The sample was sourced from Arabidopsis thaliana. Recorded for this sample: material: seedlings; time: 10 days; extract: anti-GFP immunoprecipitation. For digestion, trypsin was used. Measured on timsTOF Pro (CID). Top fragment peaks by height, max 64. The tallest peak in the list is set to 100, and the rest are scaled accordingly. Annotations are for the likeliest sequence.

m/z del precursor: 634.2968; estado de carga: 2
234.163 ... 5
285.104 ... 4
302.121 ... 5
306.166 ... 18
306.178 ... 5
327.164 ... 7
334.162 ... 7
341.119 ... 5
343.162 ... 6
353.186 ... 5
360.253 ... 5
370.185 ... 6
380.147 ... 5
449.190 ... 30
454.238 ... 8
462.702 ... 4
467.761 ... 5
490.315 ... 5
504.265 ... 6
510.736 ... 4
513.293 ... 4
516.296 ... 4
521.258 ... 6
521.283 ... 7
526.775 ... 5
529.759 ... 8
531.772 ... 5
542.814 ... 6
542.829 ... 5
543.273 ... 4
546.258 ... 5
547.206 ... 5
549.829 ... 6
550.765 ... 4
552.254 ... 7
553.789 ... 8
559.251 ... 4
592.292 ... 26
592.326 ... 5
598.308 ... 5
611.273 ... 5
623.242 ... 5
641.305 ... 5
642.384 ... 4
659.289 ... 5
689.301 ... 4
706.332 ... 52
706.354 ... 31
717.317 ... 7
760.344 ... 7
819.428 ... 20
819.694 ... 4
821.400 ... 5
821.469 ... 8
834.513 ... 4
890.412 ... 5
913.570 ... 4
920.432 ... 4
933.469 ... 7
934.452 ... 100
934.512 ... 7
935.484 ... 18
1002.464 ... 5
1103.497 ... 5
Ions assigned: 521.258 (y4); 592.292 (y5 +A); 706.332 (y6 +N); 819.428 (y7 +I); 934.452 (y8 +D); 334.162 (b2 +FW); 449.190 (b3 +D); 689.301 (y6-17); 1103.497 (y9-17); 552.254 (y9-17^2); 659.289 (b5-17); 306.166 (a2)
Proposed peptide: FWDINASC(cam)VR
How sure: confident
Chemical formula: C56H82N16O16S
Precursor error: -2.0 ppm